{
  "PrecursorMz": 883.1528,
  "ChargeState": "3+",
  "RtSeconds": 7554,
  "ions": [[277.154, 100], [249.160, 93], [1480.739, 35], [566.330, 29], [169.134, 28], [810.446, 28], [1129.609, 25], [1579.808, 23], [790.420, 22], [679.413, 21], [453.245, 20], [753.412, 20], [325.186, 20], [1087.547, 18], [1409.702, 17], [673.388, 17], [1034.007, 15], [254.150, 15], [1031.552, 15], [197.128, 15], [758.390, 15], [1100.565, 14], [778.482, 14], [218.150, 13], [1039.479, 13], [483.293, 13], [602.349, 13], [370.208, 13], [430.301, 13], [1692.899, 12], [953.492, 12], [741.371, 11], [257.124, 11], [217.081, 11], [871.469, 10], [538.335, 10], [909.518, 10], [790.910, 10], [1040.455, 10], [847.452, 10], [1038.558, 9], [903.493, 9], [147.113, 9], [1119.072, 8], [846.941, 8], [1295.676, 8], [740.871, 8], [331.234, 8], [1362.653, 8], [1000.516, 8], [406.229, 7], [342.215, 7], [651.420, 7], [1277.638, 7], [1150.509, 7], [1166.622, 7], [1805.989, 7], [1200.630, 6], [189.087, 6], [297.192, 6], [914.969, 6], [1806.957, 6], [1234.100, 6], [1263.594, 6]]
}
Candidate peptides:
1. YLIPVGAQLLVADQQEVHAGDVIAK (prob. 0.99)
PTMs: none
Chemical formula: C120H195N31O36
Theoretical neutral mass: 2646.4381 Da
Explained intensity: 69%
Bonds covered: 18 of 24
Source protein: DNA-directed RNA polymerase subunit beta' (rpoC, Q6MJ10)
Residues: 1080-1104
Order not fixed by the main ion series: Y1-L2, P4-V5, G6-Q8, D13-Q14, G20-D21
Peak labels: {"147.113": "y1", "169.134": "PV-CO internal", "197.128": "PV internal", "218.150": "y2", "249.160": "a2", "254.150": "PVG internal", "257.124": "QQ internal", "277.154": "b2", "325.186": "PVGA internal", "331.234": "y3", "370.208": "GAQL internal", "430.301": "y4", "453.245": "PVGAQ internal", "566.330": "PVGAQL internal", "602.349": "y6", "673.388": "y7", "740.871": "y14^2+", "741.371": "y14^2+ M+1", "753.412": "y22^3+", "810.446": "y8", "846.941": "y16^2+", "903.493": "y17^2+", "909.518": "y9", "1031.552": "y20^2+", "1038.558": "y10", "1100.565": "b21-H2O^2+", "1129.609": "y22^2+", "1166.622": "y11", "1277.638": "y12-NH3", "1409.702": "y13", "1480.739": "y14", "1579.808": "y15", "1692.899": "y16", "1805.989": "y17"}

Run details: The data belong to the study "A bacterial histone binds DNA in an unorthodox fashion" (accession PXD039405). The sample: organism: Bdellovibrio bacteriovorus; material: cells; extract: whole cell extract; method: Q Exactive, HCD, 120 min gradient. Cleavage enzyme: trypsin. Method used for fragmentation: HCD.